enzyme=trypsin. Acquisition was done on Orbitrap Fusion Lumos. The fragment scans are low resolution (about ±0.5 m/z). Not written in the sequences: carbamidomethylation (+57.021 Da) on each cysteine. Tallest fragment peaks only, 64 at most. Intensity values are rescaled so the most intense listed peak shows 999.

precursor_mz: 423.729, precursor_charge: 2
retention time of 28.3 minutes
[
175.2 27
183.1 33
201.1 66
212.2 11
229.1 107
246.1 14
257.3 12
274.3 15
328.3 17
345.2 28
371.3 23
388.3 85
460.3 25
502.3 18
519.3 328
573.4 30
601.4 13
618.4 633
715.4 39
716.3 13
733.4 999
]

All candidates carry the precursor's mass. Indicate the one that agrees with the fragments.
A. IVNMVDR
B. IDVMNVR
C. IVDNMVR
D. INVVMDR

Selected: B, IDVMNVR.

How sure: very high, 99%
Peak identities:
ion	m/z
y1	175.2
a2	201.1
b2	229.1
y2	274.3
b3	328.3
y3-NH3	371.3
y3	388.3
y4	519.3
b5	573.4
y5	618.4
y6-H2O	715.4
y6	733.4